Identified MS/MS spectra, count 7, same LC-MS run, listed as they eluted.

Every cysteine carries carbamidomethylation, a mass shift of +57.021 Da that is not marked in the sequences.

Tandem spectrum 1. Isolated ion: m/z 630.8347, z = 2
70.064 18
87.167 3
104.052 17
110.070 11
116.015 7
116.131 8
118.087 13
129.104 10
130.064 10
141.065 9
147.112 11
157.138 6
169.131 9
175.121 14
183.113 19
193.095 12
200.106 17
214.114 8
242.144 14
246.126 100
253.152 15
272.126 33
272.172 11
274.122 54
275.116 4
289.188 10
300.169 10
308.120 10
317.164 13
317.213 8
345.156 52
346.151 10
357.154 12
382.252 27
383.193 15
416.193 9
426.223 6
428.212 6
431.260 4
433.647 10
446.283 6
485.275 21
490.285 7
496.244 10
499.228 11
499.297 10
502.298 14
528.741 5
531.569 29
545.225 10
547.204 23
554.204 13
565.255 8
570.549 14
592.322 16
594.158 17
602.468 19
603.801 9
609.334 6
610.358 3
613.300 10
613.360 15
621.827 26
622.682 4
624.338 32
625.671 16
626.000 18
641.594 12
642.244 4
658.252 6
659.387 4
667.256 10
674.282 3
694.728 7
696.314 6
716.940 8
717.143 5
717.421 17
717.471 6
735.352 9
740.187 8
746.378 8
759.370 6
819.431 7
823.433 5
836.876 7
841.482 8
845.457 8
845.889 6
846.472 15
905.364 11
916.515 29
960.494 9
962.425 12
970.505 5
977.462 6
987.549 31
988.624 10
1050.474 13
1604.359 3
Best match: CLAAETIANVAK
Chance of being right: 99%
Protein: Outer dynein arm-docking complex subunit 2 (ODAD2, F6UYH7) | Residues: 554-565
Peak identities: y1 = 147.112, y3 = 317.213, y4 = 431.260, y5 = 502.298, y8 = 845.457, y9 = 916.515, y10 = 987.549, b2 = 274.122, b3 = 345.156, b4 = 416.193, b7 = 759.370, y5-NH3 = 485.275, y10-NH3 = 970.505, a2 = 246.126, a3 = 317.164, parent-H2O++ = 621.827

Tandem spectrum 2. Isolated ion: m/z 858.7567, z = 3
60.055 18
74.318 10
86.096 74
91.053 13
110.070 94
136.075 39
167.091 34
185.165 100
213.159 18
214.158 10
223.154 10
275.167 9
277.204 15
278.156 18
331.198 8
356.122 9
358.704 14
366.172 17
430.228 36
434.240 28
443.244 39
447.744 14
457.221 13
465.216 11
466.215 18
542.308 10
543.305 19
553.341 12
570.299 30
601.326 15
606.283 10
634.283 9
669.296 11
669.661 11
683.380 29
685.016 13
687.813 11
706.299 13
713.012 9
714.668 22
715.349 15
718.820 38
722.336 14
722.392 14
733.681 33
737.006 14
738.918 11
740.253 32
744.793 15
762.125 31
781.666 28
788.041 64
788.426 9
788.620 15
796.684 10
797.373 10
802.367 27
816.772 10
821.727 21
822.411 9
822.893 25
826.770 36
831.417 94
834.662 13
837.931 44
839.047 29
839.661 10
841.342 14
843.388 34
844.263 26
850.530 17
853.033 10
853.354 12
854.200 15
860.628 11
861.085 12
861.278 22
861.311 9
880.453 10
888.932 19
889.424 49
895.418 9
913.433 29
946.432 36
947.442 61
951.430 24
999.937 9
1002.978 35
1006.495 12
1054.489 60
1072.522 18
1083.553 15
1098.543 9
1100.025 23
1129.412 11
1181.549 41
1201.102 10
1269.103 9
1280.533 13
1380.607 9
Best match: IVYGHLDDPANQEVERGETYLR
Chance of being right: 90%
Protein: Aconitate hydratase, mitochondrial (ACO2, A0A9L0RDF4) | Residues: 100-121
Peak identities: y7++ = 447.744, y14++ = 831.417, y15++ = 888.932, y16++ = 946.432, y17++ = 1002.978, y19++ = 1100.025, y19+++ = 733.681, y20++ = 1181.549, b2 = 213.159, b5 = 570.299, b6 = 683.380, b8 = 913.433, b8++ = 457.221, b17++ = 947.442, y3-NH3 = 434.240, y8-NH3 = 1006.495, y14-H2O++ = 822.411, y14-NH3++ = 822.893, b8-H2O = 895.418, a2 = 185.165, a5 = 542.308, internal-HLD = 366.172, immonium L/I = 86.096, immonium H = 110.070, immonium Y = 136.075

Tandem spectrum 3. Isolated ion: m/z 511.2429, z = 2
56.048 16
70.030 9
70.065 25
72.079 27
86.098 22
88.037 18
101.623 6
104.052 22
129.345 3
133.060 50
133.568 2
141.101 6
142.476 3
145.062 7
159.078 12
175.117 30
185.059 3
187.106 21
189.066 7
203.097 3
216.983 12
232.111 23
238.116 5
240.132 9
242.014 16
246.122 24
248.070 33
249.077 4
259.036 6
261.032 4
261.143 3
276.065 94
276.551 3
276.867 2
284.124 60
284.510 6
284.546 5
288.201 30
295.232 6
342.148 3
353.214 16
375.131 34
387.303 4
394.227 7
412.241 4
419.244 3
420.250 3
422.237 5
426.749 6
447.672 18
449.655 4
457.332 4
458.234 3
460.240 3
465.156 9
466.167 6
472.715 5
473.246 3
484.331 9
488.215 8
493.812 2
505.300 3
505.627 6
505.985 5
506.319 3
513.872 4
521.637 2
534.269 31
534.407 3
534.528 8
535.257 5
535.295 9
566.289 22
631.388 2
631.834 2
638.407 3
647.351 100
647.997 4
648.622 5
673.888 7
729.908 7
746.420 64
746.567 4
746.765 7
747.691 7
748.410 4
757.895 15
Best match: DCVIDMLR
Chance of being right: 99%
Protein: 5'-nucleotidase, cytosolic IB (NT5C1B, F7AJ59) | Residues: 259-266
Peak identities: y1 = 175.117, y2 = 288.201, y3 = 419.244, y4 = 534.269, y5 = 647.351, y6 = 746.420, b2 = 276.065, b3 = 375.131, b4 = 488.215, a2 = 248.070, immonium V = 72.079, immonium L/I = 86.098, immonium M = 104.052

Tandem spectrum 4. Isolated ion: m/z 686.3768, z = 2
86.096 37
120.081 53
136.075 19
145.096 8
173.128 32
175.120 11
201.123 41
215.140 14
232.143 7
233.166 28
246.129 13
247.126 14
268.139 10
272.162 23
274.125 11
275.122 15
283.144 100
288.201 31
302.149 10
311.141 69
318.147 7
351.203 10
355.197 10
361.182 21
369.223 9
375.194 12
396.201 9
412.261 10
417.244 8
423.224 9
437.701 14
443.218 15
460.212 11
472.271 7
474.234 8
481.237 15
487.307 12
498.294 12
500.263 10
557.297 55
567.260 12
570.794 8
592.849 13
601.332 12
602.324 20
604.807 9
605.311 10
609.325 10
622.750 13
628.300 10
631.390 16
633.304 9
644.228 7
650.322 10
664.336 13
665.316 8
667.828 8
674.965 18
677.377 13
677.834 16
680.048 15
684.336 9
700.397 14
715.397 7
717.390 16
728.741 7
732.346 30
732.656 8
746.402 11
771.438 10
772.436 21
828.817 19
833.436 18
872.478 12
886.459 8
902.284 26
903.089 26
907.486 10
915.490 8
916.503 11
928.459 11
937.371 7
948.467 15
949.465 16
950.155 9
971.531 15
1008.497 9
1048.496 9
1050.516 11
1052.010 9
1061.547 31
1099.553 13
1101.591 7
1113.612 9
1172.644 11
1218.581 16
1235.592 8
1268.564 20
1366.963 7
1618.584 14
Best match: SLADLTAVDIPTR
Chance of being right: 90%
Peak identities: y1 = 175.120, y5 = 601.332, y6 = 700.397, y8 = 872.478, b2 = 201.123, b3 = 272.162, b5 = 500.263, b8 = 771.438, b9 = 886.459, a2 = 173.128, parent-H2O++ = 677.377, immonium L/I = 86.096

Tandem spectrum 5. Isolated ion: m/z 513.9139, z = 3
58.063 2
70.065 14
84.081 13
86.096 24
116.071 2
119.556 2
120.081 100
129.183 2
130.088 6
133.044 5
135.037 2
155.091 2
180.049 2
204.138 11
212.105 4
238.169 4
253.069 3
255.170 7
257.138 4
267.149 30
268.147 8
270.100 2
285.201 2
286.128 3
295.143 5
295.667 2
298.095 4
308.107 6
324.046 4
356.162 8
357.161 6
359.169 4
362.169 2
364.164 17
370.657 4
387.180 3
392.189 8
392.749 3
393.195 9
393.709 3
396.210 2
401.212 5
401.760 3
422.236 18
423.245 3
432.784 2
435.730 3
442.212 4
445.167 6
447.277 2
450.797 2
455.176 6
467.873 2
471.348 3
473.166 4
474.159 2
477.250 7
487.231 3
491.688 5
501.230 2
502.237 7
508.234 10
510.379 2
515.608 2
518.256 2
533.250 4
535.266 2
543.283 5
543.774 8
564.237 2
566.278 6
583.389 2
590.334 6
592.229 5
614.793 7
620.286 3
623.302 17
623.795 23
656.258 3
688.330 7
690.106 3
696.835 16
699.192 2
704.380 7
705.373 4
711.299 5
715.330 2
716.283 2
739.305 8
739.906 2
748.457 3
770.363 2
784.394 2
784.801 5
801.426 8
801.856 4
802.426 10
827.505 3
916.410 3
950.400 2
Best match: FFCHFPNLLCGK
Chance of being right: 99%
Peak identities: y2 = 204.138, y3 = 364.164, y4 = 477.250, y5 = 590.334, y5++ = 295.667, y6 = 704.380, y7 = 801.426, y7++ = 401.212, y9++ = 543.283, y10++ = 623.302, y11++ = 696.835, b2 = 295.143, b3 = 455.176, b4 = 592.229, b5 = 739.305, b7 = 950.400, y1-NH3 = 130.088, y7-NH3 = 784.394, y10-NH3++ = 614.793, y11-NH3++ = 688.330, a2 = 267.149, a4 = 564.237, parent-NH3+++ = 508.234, parent++ = 770.363, internal-PN = 212.105, internal-CH = 298.095, internal-FC = 308.107, internal-FPN = 359.169, internal-FCH = 445.167, immonium P = 70.065, immonium K-NH3 = 84.081, immonium L/I = 86.096, immonium F = 120.081, immonium C(cam) = 133.044

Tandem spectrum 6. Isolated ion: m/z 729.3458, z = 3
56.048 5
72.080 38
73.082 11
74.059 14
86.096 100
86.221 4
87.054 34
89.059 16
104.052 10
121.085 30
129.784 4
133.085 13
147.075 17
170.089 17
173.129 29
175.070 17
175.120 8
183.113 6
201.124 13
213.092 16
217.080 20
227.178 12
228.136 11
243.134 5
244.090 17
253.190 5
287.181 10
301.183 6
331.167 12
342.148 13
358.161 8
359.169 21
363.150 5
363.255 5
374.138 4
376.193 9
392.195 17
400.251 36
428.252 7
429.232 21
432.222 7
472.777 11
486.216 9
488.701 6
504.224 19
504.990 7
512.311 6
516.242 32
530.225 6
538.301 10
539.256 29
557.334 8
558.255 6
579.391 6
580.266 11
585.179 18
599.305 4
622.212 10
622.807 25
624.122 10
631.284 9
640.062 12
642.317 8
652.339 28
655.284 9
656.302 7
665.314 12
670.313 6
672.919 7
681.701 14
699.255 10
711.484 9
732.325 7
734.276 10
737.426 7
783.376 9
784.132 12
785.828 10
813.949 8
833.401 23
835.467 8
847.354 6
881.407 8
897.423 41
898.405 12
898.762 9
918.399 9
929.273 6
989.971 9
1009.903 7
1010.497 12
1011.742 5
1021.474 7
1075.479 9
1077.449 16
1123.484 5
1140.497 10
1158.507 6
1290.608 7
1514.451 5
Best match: SSSEIDDIETVINMLYNSR
Chance of being right: 99%
Protein: Sperm equatorial segment protein 1 (SPESP1, A0A9L0RL64) | Residues: 288-306
Peak identities: y1 = 175.120, y3 = 376.193, y4 = 539.256, y5 = 652.339, y6 = 783.376, y6++ = 392.195, y7 = 897.423, y8 = 1010.497, y16+++ = 642.317, b2 = 175.070, b5 = 504.224, b7 = 734.276, b8 = 847.354, b10 = 1077.449, y3-NH3 = 359.169, y14-NH3++ = 833.401, b3-H2O = 244.090, b5-H2O = 486.216, b11-H2O = 1158.507, a2 = 147.075, internal-EID = 358.161, internal-TVIN = 428.252, immonium V = 72.080, immonium T = 74.059, immonium L/I = 86.096, immonium N = 87.054, immonium M = 104.052

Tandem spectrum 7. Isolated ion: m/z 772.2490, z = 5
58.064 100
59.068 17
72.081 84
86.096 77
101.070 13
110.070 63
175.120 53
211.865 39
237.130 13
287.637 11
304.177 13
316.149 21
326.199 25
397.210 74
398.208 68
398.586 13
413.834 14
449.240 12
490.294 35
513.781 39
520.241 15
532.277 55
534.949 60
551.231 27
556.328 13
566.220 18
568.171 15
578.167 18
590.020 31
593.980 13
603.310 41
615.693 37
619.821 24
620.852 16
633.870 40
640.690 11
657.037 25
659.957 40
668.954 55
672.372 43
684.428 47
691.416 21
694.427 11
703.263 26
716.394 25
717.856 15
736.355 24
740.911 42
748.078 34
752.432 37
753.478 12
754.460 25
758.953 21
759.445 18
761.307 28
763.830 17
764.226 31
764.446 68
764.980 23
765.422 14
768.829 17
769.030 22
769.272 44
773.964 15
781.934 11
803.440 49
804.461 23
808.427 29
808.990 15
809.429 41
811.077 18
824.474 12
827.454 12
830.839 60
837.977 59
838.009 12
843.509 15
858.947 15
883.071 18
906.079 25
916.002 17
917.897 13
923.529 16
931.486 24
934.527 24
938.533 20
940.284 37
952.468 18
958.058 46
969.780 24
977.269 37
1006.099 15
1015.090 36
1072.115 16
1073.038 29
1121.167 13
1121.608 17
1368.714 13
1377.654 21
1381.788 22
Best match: TPISDRTLLLGVLHVLDALLVHIEGHLQSLATQQR
Chance of being right: 90%
Peak identities: y1 = 175.120, y4 = 532.277, y5 = 603.310, y6 = 716.394, y7 = 803.440, y8 = 931.486, y11++ = 619.821, y13++ = 740.911, y14++ = 809.429, y15++ = 858.947, y20++ = 1121.608, y20+++ = 748.078, b12++ = 633.870, b14++ = 758.953, b18++ = 958.058, b23+++ = 830.839, b26+++ = 938.533, y9-H2O++ = 513.781, b19-NH3++ = 1006.099, parent-NH3^5 = 768.829, internal-ISD = 316.149, immonium V = 72.081, immonium L/I = 86.096, immonium Q = 101.070, immonium H = 110.070, parent-NH3^5 M+1 = 769.030

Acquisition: Organism of origin: Equus caballus. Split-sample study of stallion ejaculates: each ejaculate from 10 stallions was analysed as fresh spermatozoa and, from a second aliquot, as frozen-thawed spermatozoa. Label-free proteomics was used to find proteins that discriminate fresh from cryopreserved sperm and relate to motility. Sample conditions: material: spermatozoa; method: reversed-phase UHPLC, positive ESI, Q-TOF, auto MS/MS, label-free. Enzymatic digestion was performed using trypsin. Fragmented by CID.